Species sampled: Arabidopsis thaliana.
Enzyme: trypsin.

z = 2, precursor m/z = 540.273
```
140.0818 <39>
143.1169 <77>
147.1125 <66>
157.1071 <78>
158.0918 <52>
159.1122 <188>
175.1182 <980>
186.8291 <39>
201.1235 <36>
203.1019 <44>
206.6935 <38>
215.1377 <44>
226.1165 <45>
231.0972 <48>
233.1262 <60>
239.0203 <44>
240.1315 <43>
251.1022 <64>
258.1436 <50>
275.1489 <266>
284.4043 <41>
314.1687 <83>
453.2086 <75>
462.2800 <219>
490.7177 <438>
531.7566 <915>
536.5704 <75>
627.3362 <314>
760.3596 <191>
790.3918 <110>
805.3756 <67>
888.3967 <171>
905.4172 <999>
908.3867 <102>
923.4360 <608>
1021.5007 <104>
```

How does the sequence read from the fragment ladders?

Neutral mass 1078.531 Da (precursor m/z 540.273, 2+).

y-ion series, C-terminus onward, starting at 19.018 (water plus a proton):
y1 175.1182: +156.1004 = R
y3 453.2086: +278.0904 = a gap that may be D + Y, or F + M, or M + M(+15.99) (this step gives no order)
y ion 760.3596: +307.1510 = a gap, not read here
y ion 923.4360: +163.0764 = Y
Intact peptide (MH+) less the final y ion: 156.10 = R

Stepping through the b ions from the N-terminus, beginning from a proton (1.007):
b ion 627.3362: +626.3289 = a gap, not read here
b ion 790.3918: +163.0556 = Y
b ion 905.4172: +115.0254 = D
Between the last b ion and the whole peptide (MH+ - H2O): 156.11 = R

What the steps support is RY<307.1510>YDR; they leave the rest open.

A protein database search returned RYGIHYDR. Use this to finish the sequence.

307.1510: GIH, 307.164 by calculation
Peptide mass: 1078.531 Da (calculated).

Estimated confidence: 99%
Fragment ions:
mz,ion
157.1071,y1-H2O
158.0918,y1-NH3
175.1182,y1
314.1687,b5^2+
453.2086,y3
531.7566,precursor-NH3^2+
627.3362,b5
760.3596,y6
790.3918,b6
888.3967,b7-NH3
905.4172,b7
923.4360,y7